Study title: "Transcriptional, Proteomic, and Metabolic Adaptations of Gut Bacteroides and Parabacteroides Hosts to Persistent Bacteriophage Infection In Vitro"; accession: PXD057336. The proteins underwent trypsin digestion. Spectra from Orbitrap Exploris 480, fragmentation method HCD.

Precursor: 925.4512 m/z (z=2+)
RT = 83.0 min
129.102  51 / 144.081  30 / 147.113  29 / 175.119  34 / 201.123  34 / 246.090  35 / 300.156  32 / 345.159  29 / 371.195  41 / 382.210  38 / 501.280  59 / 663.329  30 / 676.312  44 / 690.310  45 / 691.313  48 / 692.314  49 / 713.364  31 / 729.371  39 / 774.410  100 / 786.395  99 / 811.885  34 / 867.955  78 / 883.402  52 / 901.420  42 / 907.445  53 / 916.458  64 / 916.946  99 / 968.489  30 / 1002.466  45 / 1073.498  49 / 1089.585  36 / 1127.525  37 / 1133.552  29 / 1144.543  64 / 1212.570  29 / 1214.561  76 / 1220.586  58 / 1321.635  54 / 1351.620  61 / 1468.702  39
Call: PGVQFTSSSGQPGASSSLR
Assignment confidence: probable
Modifications: none
Intensity explained: 28%
Cleavages seen: 6 of 18
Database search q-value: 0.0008
Termini: one end was not made by the enzyme
Stretches of unproven order: P1-Q4, S8-Q11, P12-L18
Identified fragments: 175.119 y1+, 382.210 b4+, 774.410 y8+, 916.458 precursor-H2O++, 916.946 precursor-NH3++, 1133.552 y12+, 1212.570 b13-H2O+, 1220.586 y13+, 1321.635 y14+, 1468.702 y15+